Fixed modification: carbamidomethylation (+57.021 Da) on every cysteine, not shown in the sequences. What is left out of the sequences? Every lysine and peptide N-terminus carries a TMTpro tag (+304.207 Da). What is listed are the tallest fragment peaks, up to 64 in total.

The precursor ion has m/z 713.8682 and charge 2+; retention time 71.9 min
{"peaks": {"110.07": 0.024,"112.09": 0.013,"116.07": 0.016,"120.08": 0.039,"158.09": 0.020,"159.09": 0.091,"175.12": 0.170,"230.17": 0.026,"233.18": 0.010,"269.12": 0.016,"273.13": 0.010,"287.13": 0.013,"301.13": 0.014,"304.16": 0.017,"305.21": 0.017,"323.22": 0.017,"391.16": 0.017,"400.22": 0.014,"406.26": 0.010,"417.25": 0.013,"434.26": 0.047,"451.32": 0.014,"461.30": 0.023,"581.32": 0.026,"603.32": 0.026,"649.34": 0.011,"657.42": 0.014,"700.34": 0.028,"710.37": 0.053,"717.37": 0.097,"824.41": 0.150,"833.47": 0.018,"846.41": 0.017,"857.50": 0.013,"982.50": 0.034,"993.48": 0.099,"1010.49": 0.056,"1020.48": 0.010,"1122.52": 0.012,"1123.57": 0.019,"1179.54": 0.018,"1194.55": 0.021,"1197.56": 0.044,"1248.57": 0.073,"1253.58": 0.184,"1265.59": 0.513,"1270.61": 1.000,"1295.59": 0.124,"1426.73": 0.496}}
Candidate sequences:
* EFENWLER [confident]
PTMs: only the fixed ones
Chemical formula: C59[13C]7H96N14[15N]2O19
Calculated mass: 1425.7213 Da
Backbone bonds with an ion: 7 of 7
Protein: Microtubule-actin cross-linking factor 1 (Macf1, D3ZHV2)
Position in protein: 1826-1833
Protein's organism: Rattus norvegicus
Residues whose order the peaks leave open: none
Ion assignments:
112.09,Imm-R-17
120.08,Imm-F
158.09,y1-17
159.09,Imm-W
175.12,y1
287.13,y2-17
304.16,y2
305.21,intact tag
391.16,int(FEN)
400.22,y3-17
406.26,a1
417.25,y3
434.26,b1
581.32,b2
603.32,y4
700.34,y5-17
710.37,b3
717.37,y5
824.41,b4
846.41,y6
982.50,a5
993.48,y7
1010.49,b5
1123.57,b6
1426.73,p

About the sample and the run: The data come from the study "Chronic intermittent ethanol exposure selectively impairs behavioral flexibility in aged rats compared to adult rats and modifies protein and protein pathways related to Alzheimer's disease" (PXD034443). The sample was sourced from Rattus norvegicus. For digestion, trypsin was used. Spectrometer: Q Exactive HF.